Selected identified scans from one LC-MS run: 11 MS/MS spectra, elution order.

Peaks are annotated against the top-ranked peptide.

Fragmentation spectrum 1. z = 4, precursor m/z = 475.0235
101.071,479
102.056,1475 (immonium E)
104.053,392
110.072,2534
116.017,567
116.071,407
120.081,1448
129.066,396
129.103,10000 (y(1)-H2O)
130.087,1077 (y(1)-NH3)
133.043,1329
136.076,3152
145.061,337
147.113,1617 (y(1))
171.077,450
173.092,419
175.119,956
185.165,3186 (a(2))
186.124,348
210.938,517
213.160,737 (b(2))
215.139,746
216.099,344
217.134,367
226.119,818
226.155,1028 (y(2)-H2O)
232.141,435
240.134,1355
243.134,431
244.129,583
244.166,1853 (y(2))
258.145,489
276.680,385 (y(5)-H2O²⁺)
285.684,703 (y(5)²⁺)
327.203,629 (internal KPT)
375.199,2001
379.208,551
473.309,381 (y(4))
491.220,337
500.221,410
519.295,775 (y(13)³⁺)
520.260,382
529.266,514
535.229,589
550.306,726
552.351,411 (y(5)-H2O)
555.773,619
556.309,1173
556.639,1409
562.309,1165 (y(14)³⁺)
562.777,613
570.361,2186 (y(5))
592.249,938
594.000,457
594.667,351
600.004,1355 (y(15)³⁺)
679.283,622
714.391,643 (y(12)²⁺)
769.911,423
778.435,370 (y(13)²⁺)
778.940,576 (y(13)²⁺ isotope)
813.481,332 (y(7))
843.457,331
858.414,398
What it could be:
1) VIEKEKEEVDKPTKPK [confident]
Mods: none
Cleavages seen: 9 of 15
Observed mass: 1896.065 Da
Order not fixed by the main ion series: E5-V9, D10-K11, T13-K14

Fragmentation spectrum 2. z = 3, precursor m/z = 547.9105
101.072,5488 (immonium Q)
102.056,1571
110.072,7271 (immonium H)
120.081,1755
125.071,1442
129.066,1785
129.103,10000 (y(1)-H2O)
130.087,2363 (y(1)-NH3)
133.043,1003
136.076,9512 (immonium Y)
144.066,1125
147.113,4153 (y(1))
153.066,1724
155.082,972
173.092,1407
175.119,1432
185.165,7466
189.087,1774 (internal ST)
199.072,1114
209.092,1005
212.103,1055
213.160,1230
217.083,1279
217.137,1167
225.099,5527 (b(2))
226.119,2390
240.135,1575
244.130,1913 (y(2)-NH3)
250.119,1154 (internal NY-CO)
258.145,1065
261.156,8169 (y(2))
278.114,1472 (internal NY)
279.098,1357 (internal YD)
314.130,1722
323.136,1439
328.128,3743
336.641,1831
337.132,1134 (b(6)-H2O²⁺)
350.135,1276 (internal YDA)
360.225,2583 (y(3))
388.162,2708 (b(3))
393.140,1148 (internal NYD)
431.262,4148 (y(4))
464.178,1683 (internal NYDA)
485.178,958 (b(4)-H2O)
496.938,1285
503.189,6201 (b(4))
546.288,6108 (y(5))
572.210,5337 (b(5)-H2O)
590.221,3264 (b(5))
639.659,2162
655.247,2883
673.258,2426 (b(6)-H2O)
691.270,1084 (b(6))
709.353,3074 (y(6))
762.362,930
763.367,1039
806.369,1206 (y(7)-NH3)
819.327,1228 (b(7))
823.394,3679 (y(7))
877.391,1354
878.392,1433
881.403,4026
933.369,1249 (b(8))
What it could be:
1) HSYDSTQNYDAVNK [confident]
Mods: none
Cleavages seen: 12 of 13
Observed mass: 1640.710 Da
Order not fixed by the main ion series: H1-S2

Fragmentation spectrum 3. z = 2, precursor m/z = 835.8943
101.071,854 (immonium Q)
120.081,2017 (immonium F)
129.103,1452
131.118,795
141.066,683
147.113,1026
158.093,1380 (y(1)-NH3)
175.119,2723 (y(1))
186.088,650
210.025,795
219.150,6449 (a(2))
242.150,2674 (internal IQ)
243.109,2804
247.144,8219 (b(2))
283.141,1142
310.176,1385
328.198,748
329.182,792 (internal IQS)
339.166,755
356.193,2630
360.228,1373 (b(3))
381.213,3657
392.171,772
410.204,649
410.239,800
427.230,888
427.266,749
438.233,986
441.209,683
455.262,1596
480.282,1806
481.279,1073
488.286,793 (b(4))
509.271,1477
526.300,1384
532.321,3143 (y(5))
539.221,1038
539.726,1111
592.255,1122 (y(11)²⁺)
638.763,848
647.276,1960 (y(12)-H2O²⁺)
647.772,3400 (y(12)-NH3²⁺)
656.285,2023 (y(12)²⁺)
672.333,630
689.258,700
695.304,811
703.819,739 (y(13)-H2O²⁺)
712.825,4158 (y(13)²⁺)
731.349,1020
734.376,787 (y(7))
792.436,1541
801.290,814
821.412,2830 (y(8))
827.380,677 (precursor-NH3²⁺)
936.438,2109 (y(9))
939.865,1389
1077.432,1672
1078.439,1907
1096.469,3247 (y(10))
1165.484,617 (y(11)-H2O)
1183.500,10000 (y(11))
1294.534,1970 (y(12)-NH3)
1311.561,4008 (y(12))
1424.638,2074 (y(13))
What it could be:
1) FVIQSC[Carbamidomethyl]DSSDTGAKR [confident]
Mods: carbamidomethylation on C6
Cleavages seen: 9 of 14
Observed mass: 1669.774 Da
Order not fixed by the main ion series: F1-V2, S9-D10, T11-K14

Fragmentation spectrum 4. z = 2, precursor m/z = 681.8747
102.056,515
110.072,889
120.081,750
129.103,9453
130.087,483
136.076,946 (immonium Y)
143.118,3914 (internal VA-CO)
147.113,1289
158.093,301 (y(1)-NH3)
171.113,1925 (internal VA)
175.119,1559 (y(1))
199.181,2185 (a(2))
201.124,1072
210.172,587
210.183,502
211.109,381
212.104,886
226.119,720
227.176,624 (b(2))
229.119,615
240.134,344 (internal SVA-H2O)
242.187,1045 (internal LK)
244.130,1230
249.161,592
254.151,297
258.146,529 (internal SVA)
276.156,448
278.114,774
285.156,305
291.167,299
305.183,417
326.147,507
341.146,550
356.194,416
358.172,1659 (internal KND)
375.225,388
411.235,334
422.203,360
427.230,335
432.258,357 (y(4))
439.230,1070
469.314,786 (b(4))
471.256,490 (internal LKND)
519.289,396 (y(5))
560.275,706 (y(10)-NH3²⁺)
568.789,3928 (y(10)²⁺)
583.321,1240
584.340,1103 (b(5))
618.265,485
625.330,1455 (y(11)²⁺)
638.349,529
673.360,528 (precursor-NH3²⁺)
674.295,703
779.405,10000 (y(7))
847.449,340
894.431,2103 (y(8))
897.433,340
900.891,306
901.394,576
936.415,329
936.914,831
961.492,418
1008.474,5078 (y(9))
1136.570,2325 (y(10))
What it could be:
1) ILKNDPYSSVAR [confident]
Mods: none
Cleavages seen: 8 of 11
Observed mass: 1361.735 Da
Order not fixed by the main ion series: P6-Y7, S9-A11

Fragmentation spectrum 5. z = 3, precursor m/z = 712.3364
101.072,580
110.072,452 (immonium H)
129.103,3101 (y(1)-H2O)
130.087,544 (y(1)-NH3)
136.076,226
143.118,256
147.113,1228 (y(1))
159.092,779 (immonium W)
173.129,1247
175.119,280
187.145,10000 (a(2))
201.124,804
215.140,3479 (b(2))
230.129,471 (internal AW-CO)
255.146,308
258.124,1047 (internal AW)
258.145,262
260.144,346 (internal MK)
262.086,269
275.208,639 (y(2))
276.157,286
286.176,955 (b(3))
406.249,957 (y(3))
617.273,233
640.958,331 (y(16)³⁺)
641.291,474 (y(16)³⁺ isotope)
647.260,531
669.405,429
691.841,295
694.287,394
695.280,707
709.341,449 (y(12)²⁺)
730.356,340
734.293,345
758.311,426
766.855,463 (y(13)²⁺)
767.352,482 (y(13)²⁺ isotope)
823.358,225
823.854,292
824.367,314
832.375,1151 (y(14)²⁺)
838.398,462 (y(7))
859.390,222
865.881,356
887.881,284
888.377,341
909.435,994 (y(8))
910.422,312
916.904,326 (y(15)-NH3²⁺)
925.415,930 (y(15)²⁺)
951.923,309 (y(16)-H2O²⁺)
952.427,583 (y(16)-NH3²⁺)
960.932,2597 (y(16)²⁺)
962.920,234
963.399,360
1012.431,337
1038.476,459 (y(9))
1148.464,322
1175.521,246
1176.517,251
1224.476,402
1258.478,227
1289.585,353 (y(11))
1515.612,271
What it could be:
1) TIAWMDKNHEASTEDMKK [confident]
Mods: none
Cleavages seen: 12 of 17
Observed mass: 2133.987 Da
Order not fixed by the main ion series: T1-I2, N8-H9, S12-D15

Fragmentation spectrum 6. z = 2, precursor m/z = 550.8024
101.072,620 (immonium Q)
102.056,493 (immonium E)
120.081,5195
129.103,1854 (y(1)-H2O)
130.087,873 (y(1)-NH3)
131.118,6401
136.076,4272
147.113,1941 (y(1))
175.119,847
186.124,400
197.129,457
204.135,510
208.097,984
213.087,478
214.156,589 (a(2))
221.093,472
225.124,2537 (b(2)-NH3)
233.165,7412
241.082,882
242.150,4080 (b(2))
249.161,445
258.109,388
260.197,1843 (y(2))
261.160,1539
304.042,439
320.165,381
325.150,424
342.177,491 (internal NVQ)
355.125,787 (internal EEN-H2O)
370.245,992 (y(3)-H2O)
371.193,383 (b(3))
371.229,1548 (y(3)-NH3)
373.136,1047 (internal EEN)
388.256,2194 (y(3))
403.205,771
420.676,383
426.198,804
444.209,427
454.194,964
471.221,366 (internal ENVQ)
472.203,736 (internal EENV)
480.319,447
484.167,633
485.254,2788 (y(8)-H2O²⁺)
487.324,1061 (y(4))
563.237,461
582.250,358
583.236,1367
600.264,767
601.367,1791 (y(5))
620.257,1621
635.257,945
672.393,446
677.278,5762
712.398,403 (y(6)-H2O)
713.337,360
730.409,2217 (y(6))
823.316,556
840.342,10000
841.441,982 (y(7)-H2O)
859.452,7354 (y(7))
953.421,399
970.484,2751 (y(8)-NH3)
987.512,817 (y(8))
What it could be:
1) LQEENVQLK [confident]
Mods: none
Cleavages seen: 8 of 8
Observed mass: 1099.590 Da
Order not fixed by the main ion series: none
Likely co-fragmented peptide: FIYGGC[Carbamidomethyl]GGNR [z=2] - 175.119 -> y(1); 261.160 -> b(2); 403.205 -> y(4); 563.237 -> y(5); 620.257 -> y(6); 677.278 -> y(7); 840.342 -> y(8); 953.421 -> y(9)

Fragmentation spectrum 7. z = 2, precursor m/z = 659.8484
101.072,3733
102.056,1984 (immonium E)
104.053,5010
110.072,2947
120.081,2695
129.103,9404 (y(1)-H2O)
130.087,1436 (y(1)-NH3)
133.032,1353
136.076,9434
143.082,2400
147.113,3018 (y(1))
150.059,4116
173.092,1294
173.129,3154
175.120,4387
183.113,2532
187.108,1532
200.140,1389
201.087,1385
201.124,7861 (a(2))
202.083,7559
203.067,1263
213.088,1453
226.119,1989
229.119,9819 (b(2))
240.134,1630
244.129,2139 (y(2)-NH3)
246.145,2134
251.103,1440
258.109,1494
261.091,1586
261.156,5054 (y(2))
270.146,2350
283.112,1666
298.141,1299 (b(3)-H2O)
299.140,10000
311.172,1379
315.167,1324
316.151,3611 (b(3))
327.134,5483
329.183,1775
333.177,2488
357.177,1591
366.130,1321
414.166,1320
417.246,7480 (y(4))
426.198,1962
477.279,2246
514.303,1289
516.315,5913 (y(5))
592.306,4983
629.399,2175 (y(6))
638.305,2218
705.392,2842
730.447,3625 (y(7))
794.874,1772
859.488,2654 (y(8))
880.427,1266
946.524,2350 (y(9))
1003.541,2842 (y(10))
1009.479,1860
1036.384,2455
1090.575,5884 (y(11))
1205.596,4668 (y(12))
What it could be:
1) IDSGSETIVGVNK [confident]
Mods: none
Cleavages seen: 11 of 12
Observed mass: 1317.682 Da
Order not fixed by the main ion series: G10-V11

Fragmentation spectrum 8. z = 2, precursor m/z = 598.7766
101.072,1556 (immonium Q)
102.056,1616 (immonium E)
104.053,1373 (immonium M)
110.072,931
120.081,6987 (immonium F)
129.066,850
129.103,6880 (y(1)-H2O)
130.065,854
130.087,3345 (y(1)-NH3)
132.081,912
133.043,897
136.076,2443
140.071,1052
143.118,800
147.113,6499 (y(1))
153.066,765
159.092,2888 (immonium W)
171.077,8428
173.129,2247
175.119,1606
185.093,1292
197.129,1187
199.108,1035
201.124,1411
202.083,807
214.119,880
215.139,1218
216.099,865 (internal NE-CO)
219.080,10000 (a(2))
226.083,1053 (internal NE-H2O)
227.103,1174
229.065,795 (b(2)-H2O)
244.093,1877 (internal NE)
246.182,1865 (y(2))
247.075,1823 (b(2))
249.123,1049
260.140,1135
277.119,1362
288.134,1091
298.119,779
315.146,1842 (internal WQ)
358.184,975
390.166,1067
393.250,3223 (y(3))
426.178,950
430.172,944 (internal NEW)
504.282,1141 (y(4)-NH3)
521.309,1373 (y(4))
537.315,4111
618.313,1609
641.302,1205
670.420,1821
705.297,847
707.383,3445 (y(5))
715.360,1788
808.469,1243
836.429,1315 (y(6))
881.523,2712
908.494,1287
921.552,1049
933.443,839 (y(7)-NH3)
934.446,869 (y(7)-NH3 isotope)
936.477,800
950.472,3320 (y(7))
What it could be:
1) DMNEWQFVK [confident]
Mods: none
Cleavages seen: 7 of 8
Observed mass: 1195.539 Da
Order not fixed by the main ion series: D1-M2

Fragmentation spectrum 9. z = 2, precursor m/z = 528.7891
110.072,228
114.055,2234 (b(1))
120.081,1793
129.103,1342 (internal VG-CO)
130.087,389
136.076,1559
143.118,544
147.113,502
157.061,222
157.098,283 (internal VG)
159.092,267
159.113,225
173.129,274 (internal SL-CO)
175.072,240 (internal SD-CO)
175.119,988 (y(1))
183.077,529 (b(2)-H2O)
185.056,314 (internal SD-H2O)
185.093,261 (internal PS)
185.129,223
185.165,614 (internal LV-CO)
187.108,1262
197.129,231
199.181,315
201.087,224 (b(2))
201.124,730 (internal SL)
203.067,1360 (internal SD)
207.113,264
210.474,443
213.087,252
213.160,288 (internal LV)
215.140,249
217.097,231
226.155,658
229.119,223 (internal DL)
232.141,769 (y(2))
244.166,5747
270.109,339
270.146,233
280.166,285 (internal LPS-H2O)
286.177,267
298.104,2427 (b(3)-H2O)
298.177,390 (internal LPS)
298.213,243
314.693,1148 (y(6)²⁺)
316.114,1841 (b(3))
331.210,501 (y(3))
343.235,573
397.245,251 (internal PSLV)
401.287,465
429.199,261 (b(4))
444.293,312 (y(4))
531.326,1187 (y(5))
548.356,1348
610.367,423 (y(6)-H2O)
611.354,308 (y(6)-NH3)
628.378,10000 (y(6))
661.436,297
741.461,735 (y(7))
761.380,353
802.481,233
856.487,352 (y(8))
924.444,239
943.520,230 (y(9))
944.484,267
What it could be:
1) [Acetyl]-ASDLPSLVGR [confident]
Mods: acetylation on the N-terminus
Cleavages seen: 9 of 9
Observed mass: 1055.564 Da
Order not fixed by the main ion series: none

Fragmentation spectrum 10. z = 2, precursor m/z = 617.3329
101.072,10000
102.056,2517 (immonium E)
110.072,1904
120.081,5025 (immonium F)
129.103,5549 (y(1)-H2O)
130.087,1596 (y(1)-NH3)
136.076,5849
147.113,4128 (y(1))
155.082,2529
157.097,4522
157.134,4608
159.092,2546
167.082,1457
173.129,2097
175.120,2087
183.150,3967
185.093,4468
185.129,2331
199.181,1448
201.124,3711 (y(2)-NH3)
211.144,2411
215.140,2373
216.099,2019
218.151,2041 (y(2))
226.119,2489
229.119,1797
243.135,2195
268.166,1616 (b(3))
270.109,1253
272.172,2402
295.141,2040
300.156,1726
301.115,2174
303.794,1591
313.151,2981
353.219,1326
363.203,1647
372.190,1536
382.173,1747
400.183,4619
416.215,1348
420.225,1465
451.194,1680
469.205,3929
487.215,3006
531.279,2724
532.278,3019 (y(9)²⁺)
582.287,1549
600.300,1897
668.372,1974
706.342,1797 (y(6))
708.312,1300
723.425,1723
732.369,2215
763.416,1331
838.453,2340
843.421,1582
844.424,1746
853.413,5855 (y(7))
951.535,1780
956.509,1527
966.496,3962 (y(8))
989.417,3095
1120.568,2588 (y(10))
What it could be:
1) IGPLFEDLMAK [confident]
Mods: none
Cleavages seen: 7 of 10
Observed mass: 1232.651 Da
Order not fixed by the main ion series: E6-M9

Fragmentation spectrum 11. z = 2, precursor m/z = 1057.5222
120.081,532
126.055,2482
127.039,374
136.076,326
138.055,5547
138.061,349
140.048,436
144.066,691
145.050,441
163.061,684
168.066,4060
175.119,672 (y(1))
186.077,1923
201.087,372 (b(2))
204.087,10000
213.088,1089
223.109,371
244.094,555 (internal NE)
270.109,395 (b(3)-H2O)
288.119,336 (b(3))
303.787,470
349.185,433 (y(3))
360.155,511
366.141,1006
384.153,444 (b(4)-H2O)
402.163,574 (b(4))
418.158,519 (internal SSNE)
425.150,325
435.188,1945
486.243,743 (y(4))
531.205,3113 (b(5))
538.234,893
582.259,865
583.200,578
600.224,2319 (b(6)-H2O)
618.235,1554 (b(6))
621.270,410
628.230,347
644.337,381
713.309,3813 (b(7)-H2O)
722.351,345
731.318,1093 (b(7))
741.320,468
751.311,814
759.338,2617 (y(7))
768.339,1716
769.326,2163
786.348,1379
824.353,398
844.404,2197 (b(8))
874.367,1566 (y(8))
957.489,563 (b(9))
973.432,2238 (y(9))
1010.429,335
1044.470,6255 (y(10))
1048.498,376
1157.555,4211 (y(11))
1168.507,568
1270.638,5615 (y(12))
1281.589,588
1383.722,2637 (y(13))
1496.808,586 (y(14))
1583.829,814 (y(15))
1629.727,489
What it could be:
1) [Acetyl]-ASSNESLILIAVDGSEHSSR [confident]
Mods: acetylation on the N-terminus
Cleavages seen: 15 of 19
Observed mass: 2113.030 Da
Order not fixed by the main ion series: A1-S2, G14-E16

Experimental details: The sample comes from Actinia fragacea. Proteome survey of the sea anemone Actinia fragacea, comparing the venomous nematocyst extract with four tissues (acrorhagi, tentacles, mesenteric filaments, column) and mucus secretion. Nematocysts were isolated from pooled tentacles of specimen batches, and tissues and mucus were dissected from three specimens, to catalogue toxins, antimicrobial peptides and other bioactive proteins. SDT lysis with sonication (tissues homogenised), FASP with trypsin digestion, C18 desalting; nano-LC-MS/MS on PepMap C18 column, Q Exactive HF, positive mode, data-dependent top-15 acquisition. Sample conditions: extract: SDT buffer protein extract, trypsin digest. Cleavage enzyme: trypsin. Instrument = Q Exactive HF; fragmentation = HCD.